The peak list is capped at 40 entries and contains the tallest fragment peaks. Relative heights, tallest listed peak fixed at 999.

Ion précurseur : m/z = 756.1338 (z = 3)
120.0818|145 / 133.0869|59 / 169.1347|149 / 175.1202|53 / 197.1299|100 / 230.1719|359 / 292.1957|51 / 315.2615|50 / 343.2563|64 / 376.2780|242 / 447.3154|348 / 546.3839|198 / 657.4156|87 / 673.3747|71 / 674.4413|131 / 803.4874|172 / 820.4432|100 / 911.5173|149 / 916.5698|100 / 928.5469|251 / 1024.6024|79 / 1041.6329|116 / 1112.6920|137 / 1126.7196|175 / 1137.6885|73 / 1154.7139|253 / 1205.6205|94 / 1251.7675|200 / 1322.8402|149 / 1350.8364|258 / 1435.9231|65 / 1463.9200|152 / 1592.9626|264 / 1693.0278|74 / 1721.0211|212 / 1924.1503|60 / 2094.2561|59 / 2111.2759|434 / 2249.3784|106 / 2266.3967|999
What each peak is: [(376.28, "y1 +K(+229.16)"), (447.32, "y2 +A"), (546.38, "y3 +V"), (674.44, "y4 +Q"), (803.49, "y5 +E"), (916.57, "y6 +L"), (1112.69, "y8 +PV"), (1924.15, "y15"), (343.26, "b1 +(+229.16)-I"), (657.42, "b4 +SNI"), (928.55, "b6 +RD"), (1041.63, "b7 +L"), (1154.71, "b8 +L"), (1251.77, "b9 +P"), (1350.84, "b10 +V"), (1463.92, "b11 +L"), (1592.96, "b12 +E"), (1721.02, "b13 +Q"), (911.52, "b6-NH3"), (1024.60, "b7-NH3"), (1137.69, "b8-NH3"), (315.26, "a1"), (1126.72, "a8"), (1322.84, "a10"), (1435.92, "a11"), (1693.03, "a13"), (2266.40, "precursor"), (169.13, "PV-CO internal"), (197.13, "PV internal"), (230.17, "tag ion")]
Suggested sequence: (+229.16)-ISNIRDLLPVLEQVAK(+229.16)
Estimated probability: 99%
Mods: a TMT 6/10/11-plex tag on the N-terminus and a TMT 6/10/11-plex tag on K16
Calculated monoisotopic mass: 2265.3826 Da
Mass error: -1.3 ppm
Matched intensity: 83%
Bond coverage: 12 of 15
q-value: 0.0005
Source protein: Chaperonin GroEL (groEL, Q0KDR7)
Residues: 227-242
Taxon: Cupriavidus necator
Precursor neutral mass: 2265.380 Da

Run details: Derived from Cupriavidus necator H16. Conditions of this sample: strain: H16; material: cells. The protease here was trypsin. MS instrument: Q Exactive. These are deconvoluted peaks, so an ion of higher charge, the precursor included, can appear at its 1+ m/z.